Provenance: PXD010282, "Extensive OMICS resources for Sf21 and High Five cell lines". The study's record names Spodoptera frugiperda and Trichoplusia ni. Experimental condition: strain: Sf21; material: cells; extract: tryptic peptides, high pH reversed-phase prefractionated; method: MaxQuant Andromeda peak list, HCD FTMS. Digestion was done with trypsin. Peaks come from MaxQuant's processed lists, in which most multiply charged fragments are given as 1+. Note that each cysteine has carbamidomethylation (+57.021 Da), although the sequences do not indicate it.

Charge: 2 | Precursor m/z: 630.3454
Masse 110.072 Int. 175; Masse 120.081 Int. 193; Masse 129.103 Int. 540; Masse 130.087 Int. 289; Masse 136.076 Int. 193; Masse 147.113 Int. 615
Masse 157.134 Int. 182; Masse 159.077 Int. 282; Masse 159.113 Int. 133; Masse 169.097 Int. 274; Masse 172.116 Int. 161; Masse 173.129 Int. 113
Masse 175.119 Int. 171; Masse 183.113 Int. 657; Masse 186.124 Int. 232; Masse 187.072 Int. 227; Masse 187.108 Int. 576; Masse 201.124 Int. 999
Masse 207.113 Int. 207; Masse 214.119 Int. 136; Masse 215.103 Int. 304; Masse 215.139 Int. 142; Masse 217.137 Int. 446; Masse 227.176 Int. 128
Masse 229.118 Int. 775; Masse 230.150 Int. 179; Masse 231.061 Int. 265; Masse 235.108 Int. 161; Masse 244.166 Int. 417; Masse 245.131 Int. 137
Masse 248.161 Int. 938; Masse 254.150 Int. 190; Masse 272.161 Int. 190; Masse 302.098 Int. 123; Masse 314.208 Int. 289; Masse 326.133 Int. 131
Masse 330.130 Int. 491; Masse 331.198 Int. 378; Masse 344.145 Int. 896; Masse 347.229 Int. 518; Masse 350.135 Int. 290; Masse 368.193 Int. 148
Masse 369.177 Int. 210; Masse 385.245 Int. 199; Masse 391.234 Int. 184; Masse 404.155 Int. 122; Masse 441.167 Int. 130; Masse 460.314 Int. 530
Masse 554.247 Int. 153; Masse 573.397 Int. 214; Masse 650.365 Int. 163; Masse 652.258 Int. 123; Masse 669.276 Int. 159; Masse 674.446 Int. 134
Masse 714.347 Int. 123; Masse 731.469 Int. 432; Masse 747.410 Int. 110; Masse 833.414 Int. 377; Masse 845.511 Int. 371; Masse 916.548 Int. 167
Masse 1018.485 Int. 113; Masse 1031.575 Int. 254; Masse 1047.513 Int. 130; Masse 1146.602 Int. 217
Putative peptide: LDDANGTILVTK
Estimated probability: 0.99
Lower-ranked matches: n/a
Precursor mass error: -0.5 ppm
Neutral mass: 1258.676 Da
Ion assignments: 129.10 = y1-H2O, 130.09 = y1-NH3, 147.11 = y1, 159.08 = int GT, 187.07 = int DA, 201.12 = a2, 215.14 = int TI, 227.18 = int IL, 229.12 = b2, 230.15 = y2-H2O, 231.06 = int DD, 248.16 = y2, 254.15 = int GTI-H2O, 272.16 = int GTI, 302.10 = int DDA, 314.21 = int LVT, 326.13 = b3-H2O, 344.15 = b3, 347.23 = y3, 385.25 = int GTIL, 460.31 = y4, 573.40 = y5, 674.45 = y6, 731.47 = y7, 845.51 = y8, 916.55 = y9, 1031.58 = y10, 1146.60 = y11